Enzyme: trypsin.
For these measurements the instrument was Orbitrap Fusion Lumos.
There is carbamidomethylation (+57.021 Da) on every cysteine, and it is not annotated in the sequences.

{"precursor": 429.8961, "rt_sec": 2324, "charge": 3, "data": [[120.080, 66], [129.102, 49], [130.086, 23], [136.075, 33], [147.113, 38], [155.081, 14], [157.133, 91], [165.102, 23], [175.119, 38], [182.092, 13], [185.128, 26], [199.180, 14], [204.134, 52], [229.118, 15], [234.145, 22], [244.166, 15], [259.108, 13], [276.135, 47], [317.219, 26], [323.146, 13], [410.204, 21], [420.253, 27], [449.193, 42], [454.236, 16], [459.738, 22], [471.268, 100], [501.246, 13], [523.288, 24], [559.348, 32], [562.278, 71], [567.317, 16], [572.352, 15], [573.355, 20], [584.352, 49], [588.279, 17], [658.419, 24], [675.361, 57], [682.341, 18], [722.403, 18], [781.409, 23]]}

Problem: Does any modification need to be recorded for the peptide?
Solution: No reportable modification.

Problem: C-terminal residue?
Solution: It is lysine (K).

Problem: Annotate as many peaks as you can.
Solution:
157.133 → a2
562.278 → b11-H2O++
129.102 → y1-H2O
147.113 → y1
136.075 → immonium Y
185.128 → b2
130.086 → y1-NH3
781.409 → y7
459.738 → y8++
234.145 → y2
682.341 → y6
567.317 → y5
323.146 → int. NAH

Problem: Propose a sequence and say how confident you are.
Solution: AINAHVDLGYSK [0.99]

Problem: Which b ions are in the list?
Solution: b2.

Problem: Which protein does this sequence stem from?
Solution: Protein NipSnap homolog 3A-like isoform X1 (LOC113934343, A0A6J2ERU9), residues 167 to 178.